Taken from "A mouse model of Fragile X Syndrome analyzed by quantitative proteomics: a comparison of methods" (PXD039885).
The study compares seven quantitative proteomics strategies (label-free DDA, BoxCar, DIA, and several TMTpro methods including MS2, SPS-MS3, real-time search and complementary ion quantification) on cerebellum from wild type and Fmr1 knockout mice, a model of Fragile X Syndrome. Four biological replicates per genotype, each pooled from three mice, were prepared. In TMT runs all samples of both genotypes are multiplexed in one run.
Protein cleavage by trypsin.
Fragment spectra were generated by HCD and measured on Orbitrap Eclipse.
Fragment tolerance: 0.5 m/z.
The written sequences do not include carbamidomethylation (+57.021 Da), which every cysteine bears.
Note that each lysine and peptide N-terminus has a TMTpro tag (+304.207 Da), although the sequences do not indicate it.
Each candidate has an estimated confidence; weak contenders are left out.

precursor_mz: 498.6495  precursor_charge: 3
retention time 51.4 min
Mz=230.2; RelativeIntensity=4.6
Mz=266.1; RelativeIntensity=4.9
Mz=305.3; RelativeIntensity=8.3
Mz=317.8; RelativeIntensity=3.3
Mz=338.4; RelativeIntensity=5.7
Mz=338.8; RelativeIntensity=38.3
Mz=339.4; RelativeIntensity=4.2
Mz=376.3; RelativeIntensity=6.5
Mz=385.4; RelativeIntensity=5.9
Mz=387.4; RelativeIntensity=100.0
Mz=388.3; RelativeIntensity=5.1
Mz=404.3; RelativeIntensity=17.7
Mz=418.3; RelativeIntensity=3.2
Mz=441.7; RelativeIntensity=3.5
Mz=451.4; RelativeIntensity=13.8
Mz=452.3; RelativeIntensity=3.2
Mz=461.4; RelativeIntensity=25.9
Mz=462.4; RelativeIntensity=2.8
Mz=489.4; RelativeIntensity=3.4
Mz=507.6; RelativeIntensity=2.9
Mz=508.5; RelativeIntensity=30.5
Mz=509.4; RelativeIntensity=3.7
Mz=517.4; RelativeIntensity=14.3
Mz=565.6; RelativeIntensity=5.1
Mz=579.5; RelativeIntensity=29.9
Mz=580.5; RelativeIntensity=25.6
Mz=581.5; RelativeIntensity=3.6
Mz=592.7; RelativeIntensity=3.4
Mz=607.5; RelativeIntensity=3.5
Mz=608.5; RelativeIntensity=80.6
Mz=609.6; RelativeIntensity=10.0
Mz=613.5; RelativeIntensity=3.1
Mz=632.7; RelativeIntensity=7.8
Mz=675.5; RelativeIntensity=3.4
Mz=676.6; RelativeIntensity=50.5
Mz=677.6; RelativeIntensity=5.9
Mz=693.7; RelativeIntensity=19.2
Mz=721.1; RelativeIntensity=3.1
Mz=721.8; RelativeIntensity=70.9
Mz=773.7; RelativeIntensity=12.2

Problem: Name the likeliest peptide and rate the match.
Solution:
  VGFLPPAGK | 99%

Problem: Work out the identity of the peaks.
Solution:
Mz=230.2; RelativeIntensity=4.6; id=unknown
Mz=266.1; RelativeIntensity=4.9; id=unknown
Mz=305.3; RelativeIntensity=8.3; id=unknown
Mz=317.8; RelativeIntensity=3.3; id=unknown
Mz=338.4; RelativeIntensity=5.7; id=unknown
Mz=338.8; RelativeIntensity=38.3; id=y4(2+)
Mz=339.4; RelativeIntensity=4.2; id=unknown
Mz=376.3; RelativeIntensity=6.5; id=unknown
Mz=385.4; RelativeIntensity=5.9; id=unknown
Mz=387.4; RelativeIntensity=100.0; id=y5(2+)
Mz=388.3; RelativeIntensity=5.1; id=unknown
Mz=404.3; RelativeIntensity=17.7; id=b1
Mz=418.3; RelativeIntensity=3.2; id=unknown
Mz=441.7; RelativeIntensity=3.5; id=unknown
Mz=451.4; RelativeIntensity=13.8; id=y1
Mz=452.3; RelativeIntensity=3.2; id=y1 M+1
Mz=461.4; RelativeIntensity=25.9; id=b2
Mz=462.4; RelativeIntensity=2.8; id=b2 M+1
Mz=489.4; RelativeIntensity=3.4; id=unknown
Mz=507.6; RelativeIntensity=2.9; id=unknown
Mz=508.5; RelativeIntensity=30.5; id=y2
Mz=509.4; RelativeIntensity=3.7; id=y2 M+1
Mz=517.4; RelativeIntensity=14.3; id=y7(2+)
Mz=565.6; RelativeIntensity=5.1; id=unknown
Mz=579.5; RelativeIntensity=29.9; id=y3
Mz=580.5; RelativeIntensity=25.6; id=unknown
Mz=581.5; RelativeIntensity=3.6; id=unknown
Mz=592.7; RelativeIntensity=3.4; id=unknown
Mz=607.5; RelativeIntensity=3.5; id=unknown
Mz=608.5; RelativeIntensity=80.6; id=b3
Mz=609.6; RelativeIntensity=10.0; id=b3 M+1
Mz=613.5; RelativeIntensity=3.1; id=unknown
Mz=632.7; RelativeIntensity=7.8; id=unknown
Mz=675.5; RelativeIntensity=3.4; id=unknown
Mz=676.6; RelativeIntensity=50.5; id=y4
Mz=677.6; RelativeIntensity=5.9; id=y4 M+1
Mz=693.7; RelativeIntensity=19.2; id=unknown
Mz=721.1; RelativeIntensity=3.1; id=unknown
Mz=721.8; RelativeIntensity=70.9; id=unknown
Mz=773.7; RelativeIntensity=12.2; id=y5

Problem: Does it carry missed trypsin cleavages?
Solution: None.